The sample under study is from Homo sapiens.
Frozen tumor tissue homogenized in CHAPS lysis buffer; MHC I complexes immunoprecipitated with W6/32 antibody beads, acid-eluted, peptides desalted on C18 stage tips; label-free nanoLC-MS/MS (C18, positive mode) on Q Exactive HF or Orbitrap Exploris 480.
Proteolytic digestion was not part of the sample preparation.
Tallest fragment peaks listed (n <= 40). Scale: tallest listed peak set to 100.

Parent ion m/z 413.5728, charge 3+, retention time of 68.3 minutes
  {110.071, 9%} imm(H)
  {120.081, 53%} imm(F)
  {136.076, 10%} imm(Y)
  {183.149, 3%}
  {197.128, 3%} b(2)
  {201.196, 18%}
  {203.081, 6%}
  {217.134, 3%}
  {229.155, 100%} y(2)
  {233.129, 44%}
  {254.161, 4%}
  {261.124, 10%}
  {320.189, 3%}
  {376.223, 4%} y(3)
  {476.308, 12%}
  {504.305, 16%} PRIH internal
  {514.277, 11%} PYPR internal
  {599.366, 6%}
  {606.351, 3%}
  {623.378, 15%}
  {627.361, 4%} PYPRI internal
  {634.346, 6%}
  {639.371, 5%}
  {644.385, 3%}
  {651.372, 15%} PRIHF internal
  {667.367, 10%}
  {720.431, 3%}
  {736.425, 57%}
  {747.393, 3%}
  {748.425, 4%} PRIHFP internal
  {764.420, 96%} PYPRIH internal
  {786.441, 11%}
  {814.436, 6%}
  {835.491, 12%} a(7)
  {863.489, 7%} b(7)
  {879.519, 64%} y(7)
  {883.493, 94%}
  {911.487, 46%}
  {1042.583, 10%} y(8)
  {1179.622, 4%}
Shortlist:
1. VPYPRIHFPL: 90%
Modified residues: none; Molecular formula: C62H91N15O12; Bonds covered: 4 of 9; Neutral mass: 1237.697 Da; Residues whose order the peaks leave open: V1-P2, P4-H7, P9-L10